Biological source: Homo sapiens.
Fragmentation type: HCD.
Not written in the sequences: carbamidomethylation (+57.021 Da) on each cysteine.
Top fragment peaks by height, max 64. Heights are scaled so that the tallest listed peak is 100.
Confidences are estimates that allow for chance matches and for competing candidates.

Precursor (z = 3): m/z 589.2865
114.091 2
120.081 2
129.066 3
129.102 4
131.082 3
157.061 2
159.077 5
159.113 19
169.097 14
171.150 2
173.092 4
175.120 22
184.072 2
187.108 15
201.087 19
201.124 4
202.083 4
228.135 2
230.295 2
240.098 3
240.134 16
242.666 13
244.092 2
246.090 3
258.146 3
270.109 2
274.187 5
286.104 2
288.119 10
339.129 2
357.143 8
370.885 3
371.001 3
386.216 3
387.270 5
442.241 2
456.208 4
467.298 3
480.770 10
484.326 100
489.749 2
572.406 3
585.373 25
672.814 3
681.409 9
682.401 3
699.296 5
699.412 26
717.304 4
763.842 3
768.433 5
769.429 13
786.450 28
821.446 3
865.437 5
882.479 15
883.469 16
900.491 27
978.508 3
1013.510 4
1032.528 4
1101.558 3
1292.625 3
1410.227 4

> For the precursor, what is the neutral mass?
1764.838 Da; that is (m/z − 1.00728) times 3.

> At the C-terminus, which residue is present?
Arginine (R)

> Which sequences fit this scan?
* VSAESSSSMNSNTPLVR: 99%

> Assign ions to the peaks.
ion	m/z
int. SA-CO	131.082
int. SA	159.077
a2	159.113
b2-H2O	169.097
int. AE-CO	173.092
y1	175.120
int. NS-H2O	184.072
b2	187.108
int. AE	201.087
int. NS	202.083
b3-H2O	240.134
y4 2+	242.666
int. MN	246.090
b3	258.146
int. SAE-H2O	270.109
y2	274.187
int. SAE	288.119
y3	387.270
y8-NH3 2+	442.241
b5-H2O	456.208
y4-NH3	467.298
y4	484.326
y5	585.373
y6-H2O	681.409
y6	699.412
b8-H2O	717.304
y7-H2O	768.433
y7-NH3	769.429
y7	786.450
y8-H2O	882.479
y8-NH3	883.469
y8	900.491
y9-H2O	1013.510
y12	1292.625

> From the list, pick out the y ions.
y1, y2, y3, y4, y5, y6, y7, y8 and y12.